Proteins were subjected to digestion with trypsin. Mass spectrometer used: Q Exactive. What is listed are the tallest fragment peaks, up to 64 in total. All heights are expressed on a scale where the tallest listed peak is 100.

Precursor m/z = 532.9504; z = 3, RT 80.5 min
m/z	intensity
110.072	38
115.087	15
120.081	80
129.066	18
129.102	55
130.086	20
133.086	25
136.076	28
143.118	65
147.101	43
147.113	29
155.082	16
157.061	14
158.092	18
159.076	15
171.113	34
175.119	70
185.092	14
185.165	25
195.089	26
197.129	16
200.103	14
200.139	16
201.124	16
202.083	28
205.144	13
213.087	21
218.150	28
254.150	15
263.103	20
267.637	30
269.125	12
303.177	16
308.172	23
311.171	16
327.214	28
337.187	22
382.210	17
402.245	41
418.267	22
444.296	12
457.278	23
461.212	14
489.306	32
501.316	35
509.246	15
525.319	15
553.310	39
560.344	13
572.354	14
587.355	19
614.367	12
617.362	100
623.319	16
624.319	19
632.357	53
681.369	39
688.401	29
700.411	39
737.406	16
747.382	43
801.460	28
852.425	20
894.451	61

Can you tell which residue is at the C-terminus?
Lysine (K).

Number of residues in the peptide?
17 residues.

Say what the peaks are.
m/z 147.11: y1 +K
m/z 218.15: y2 +A
m/z 418.27: y4 +SL
m/z 489.31: y5 +A
m/z 560.34: y6 +A
m/z 617.36: y7 +G
m/z 688.40: y8 +A
m/z 202.08: b2 +SN
m/z 509.25: b5 +LGH
m/z 129.10: y1-H2O
m/z 130.09: y1-NH3
m/z 200.14: y2-H2O
m/z 201.12: y2-NH3
m/z 200.10: int(AAG)
m/z 308.17: int(LGH)
m/z 110.07: imm. H

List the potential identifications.
SNLGHLESAAGAASLAK (firm)

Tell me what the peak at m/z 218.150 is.
The signal at m/z 218.150 is annotated y2: the last 2 residues (AK), charge 1+.